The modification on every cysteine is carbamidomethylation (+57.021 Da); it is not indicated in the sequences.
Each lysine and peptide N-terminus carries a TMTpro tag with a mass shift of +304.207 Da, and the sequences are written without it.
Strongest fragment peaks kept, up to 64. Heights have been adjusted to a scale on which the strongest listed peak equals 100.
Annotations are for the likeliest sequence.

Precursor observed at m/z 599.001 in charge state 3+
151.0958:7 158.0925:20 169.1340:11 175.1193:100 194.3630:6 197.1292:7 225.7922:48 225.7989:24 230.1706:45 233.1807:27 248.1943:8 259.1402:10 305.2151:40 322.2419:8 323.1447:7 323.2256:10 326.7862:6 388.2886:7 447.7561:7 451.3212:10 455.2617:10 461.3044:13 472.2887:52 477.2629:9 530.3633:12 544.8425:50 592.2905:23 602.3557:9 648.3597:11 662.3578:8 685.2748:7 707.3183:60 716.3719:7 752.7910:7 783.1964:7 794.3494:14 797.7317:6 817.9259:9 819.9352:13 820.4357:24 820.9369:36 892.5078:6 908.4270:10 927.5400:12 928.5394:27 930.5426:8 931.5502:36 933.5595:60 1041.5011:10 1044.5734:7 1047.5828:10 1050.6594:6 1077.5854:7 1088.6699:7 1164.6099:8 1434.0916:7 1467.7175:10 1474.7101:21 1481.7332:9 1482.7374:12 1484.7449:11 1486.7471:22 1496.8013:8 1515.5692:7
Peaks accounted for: 158.0925 -> y_1-NH3 | 175.1193 -> y_1 | 259.1402 -> y_2-NH3 | 305.2151 -> whole tag | 455.2617 -> y_4-NH3 | 472.2887 -> y_4 | 477.2629 -> b_2 | 544.8425 -> y_7 2+ | 592.2905 -> b_3 | 602.3557 -> y_8 2+ | 662.3578 -> b_7 2+ | 707.3183 -> b_4 | 794.3494 -> b_5 | 1088.6699 -> y_7
First choice: GDDDSPKPVTR
Posterior probability: 0.99
Mods: only the fixed ones | Formula: C64[13C]14H129N17[15N]4O26 | Calculated monoisotopic mass: 1793.9769 Da | Bond coverage: 6 of 10 | Observed mass: 1793.981 Da | Order not fixed by the main ion series: G1-D2, P6-K7, P8-T10

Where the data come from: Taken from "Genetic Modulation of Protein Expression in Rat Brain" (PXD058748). The sample was sourced from Rattus norvegicus. Conditions of this sample: material: whole brain. The peptides come from proteins digested with trypsin. Setup: Orbitrap Fusion, HCD.